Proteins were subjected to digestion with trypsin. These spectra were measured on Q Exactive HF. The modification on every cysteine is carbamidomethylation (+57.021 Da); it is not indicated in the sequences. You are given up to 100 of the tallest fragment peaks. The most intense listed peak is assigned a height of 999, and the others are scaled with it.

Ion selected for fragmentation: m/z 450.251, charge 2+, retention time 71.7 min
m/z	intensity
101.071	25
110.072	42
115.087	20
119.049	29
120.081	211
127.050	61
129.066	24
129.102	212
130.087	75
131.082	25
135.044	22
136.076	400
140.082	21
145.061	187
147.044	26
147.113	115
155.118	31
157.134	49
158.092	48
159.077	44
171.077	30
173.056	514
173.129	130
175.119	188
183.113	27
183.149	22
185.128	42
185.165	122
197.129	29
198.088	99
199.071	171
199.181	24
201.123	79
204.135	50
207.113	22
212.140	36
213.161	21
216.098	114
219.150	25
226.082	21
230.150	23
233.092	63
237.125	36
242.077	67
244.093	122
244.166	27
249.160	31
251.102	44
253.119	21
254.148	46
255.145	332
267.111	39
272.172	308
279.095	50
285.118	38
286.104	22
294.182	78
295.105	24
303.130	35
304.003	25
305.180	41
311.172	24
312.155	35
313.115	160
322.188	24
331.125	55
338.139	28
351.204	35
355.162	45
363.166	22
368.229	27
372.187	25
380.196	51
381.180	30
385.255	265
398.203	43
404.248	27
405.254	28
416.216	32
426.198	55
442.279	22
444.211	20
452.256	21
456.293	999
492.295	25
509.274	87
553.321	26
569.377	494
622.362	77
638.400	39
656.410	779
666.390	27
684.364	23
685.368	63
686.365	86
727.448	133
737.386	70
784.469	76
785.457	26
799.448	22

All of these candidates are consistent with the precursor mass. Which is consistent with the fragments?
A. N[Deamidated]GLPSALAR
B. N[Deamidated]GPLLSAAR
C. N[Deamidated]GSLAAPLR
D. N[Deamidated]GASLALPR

It's D: N[Deamidated]GASLALPR.

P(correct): 0.99
What each peak is:
101.071  internal GA-CO
129.066  internal GA
131.082  internal AS-CO
145.061  a2
157.134  internal LA-CO
158.092  y1-NH3
159.077  internal AS
173.056  b2
173.129  internal SL-CO
175.119  y1
183.113  internal SL-H2O
185.128  internal LA
201.123  internal SL
216.098  a3
226.082  b3-H2O
244.093  b3
255.145  y2-NH3
272.172  y2
303.130  a4
313.115  b4-H2O
331.125  b4
368.229  y3-NH3
385.255  y3
416.216  a5
426.198  b5-H2O
444.211  b5
456.293  y4
569.377  y5
638.400  y6-H2O
656.410  y6
727.448  y7
784.469  y8